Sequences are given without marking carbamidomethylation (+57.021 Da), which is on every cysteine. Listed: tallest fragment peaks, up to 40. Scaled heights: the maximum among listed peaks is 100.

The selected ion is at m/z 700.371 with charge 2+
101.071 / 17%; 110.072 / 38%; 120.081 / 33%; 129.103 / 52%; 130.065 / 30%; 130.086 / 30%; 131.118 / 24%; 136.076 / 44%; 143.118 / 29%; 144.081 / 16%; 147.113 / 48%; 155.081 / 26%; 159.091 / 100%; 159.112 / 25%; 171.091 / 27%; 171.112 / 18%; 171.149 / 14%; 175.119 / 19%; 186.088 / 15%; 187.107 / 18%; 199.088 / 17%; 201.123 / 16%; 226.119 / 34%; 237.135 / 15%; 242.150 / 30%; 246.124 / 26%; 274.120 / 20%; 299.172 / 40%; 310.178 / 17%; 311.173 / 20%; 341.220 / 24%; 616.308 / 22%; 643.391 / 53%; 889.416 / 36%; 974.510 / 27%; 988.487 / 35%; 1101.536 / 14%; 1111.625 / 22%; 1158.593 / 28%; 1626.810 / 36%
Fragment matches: a2 (143.118) | b2 (171.112) | y1 (175.119) | b3 (242.150) | y11 (1158.593)
Top hit: VAAALTAMDNPLGR (prob. 0.50) / none of these (prob. 0.50)
Measured neutral mass: 1398.727 Da

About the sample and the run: Material from Mus musculus was analysed. Conditions of this sample: material: testis; genotype: wild type; treatment: anti-DNALI1 immunoprecipitation; extract: anti-DNALI1 immunoprecipitate; method: Orbitrap Fusion HCD DDA. Proteins were subjected to digestion with trypsin. Fragment m/z values are singly charged equivalents where a charge could be assigned, and as recorded otherwise.